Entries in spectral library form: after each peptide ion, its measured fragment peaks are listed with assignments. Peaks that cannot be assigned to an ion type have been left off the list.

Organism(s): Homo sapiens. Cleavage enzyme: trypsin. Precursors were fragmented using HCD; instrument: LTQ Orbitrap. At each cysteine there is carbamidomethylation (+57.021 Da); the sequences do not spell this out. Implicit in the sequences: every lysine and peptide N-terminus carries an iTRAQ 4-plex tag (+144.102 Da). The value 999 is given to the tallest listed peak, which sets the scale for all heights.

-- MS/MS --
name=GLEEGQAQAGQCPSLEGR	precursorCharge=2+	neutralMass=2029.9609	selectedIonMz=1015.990
# MZ|int|label
112.086|123|imm R-NH3
145.108|343|intact tag
158.092|156|y1-NH3
174.135|348|a1
175.118|272|y1
202.130|479|b1
232.140|186|y2
315.215|347|b2
361.182|201|y3
416.263|309|a3
444.258|999|b3
474.265|161|y4
573.298|506|b4
630.325|236|b5
658.350|626|y6
730.380|221|a6
758.383|326|b6
Confidence: 99%

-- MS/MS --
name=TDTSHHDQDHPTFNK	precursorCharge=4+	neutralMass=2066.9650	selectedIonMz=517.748
# MZ|int|label
145.109|182|intact tag
171.113|123|int(PT-CO)
181.097|72|int(PT-H2O)
199.108|90|int(PT)
225.098|53|int(SH)
235.119|98|int(HP)
246.157|64|b1
253.093|180|int(HD)
291.215|509|y1
361.184|304|b2
375.717|105|y5²⁺
381.152|58|int(HDQ)
388.231|335|y2-NH3
405.258|636|y2
444.220|169|b3-H2O
462.231|62|b3
469.708|199|b7²⁺
496.179|260|int(HDQD)
513.243|151|p-H2O⁴⁺
513.496|156|p-NH3⁴⁺
531.253|150|b4-H2O
533.738|55|b8²⁺
535.299|62|y3-NH3
549.263|128|b4
552.326|999|y3
582.245|53|b9-H2O²⁺
591.251|264|b9²⁺
591.752|284|b9²⁺ M+1
614.297|54|y9-H2O²⁺
614.798|67|y9-H2O²⁺ M+1
623.303|87|y9²⁺
623.805|90|y9²⁺ M+1
635.363|100|y4-H2O
650.776|78|b10-H2O²⁺
653.374|604|y4
658.327|191|a5
659.779|140|b10²⁺
660.281|172|b10²⁺ M+1
668.312|223|b5-H2O
686.322|184|b5
750.427|248|y5
Confidence: 99%

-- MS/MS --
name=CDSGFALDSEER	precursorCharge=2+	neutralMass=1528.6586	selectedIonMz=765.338
# MZ|int|label
120.081|287|imm F
145.109|433|intact tag
158.091|209|y1-NH3
175.119|354|y1
277.143|136|a1
287.133|137|y2-NH3
304.162|494|y2
305.138|127|b1
420.167|554|b2
520.236|999|y4
564.216|181|b4
635.260|189|y5
683.290|161|a5
711.287|220|b5
782.323|153|b6
819.374|106|y7
Confidence: 99%

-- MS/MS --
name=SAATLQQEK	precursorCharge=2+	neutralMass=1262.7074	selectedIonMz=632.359
# MZ|int|label
145.109|349|intact tag
204.146|86|a1
232.140|158|b1
274.187|75|y1-NH3
291.214|999|y1
303.178|209|b2
346.221|94|a3
374.215|283|b3
402.247|295|y2-H2O
420.257|300|y2
457.252|594|b4-H2O
475.264|94|b4
530.305|128|y3-H2O
531.288|267|y3-NH3
548.316|90|y3
570.336|109|b5-H2O
623.356|194|p-H2O²⁺
623.852|229|p-NH3²⁺
658.364|98|y4-H2O
659.348|233|y4-NH3
676.373|157|y4
716.405|125|b6
789.456|165|y5
Confidence: 99%